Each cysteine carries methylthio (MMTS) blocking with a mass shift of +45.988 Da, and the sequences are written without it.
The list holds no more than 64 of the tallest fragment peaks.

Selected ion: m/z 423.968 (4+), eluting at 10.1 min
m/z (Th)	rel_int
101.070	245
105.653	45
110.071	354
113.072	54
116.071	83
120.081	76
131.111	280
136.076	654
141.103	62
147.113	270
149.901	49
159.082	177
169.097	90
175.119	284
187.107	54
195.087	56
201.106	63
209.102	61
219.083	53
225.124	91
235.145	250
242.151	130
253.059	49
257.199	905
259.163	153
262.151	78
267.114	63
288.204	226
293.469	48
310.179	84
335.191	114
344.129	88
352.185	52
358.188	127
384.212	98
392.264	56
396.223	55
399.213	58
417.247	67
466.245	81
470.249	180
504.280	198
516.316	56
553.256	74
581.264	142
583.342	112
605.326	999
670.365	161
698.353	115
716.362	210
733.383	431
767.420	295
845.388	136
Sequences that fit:
* TGQPAKPMDPSLAHSR	0.90
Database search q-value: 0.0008; From protein: Zona pellucida AX (ZPAX, A0A1S6PDB2); Residues: 64-79; Order not shown by the fragments: T1-D9
Fragment annotation:
175.119 → y1
262.151 → y2
399.213 → y3
470.249 → y4
583.342 → y5
670.365 → y6
767.420 → y7
384.212 → y7 2+
716.362 → b14 2+
344.129 → internal-PMD
101.070 → imm(Q)
110.071 → imm(H)

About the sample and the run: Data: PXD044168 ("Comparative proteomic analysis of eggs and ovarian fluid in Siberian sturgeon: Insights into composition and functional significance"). Organism(s): Acipenser baerii. The enzyme used for digestion was trypsin. Instrument = Orbitrap Exploris 480.